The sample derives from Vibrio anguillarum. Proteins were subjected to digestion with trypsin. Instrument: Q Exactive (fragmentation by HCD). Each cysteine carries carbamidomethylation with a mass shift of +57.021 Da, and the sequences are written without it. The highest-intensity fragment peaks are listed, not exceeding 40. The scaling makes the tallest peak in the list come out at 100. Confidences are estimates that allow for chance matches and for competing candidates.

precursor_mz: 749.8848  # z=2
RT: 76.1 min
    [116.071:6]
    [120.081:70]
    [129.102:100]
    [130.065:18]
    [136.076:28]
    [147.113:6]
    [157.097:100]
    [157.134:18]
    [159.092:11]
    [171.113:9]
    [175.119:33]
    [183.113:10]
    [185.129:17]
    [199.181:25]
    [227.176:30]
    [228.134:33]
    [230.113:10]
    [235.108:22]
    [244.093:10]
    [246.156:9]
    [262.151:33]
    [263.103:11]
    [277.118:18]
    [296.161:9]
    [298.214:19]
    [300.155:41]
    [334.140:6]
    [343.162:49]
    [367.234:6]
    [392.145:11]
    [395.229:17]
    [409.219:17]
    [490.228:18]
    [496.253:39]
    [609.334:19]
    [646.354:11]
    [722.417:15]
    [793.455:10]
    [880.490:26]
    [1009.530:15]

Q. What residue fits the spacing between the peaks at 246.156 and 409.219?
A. It works out to 163.063, which fits tyrosine (Y) (residue mass 163.063).

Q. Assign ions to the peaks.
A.
| m/z | ion |
|---|---|
| 175.12 | y1 |
| 246.16 | y2 |
| 409.22 | y3 |
| 496.25 | y4 |
| 609.33 | y5 |
| 722.42 | y6 |
| 793.46 | y7 |
| 880.49 | y8 |
| 1009.53 | y9 |
| 157.10 | b1 |
| 228.13 | b2 |
| 343.16 | b3 |
| 490.23 | b4 |
| 129.10 | a1 |
| 157.13 | AL-CO internal |
| 185.13 | AL internal |
| 199.18 | LL-CO internal |
| 227.18 | LL internal |
| 235.11 | YA internal |
| 263.10 | DF internal |
| 277.12 | FE internal |
| 298.21 | ALL internal |
| 334.14 | ADF internal |
| 392.15 | DFE internal |
| 120.08 | immonium F |
| 136.08 | immonium Y |

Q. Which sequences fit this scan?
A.
  [+43.0058]-LADFESALLSYAR	high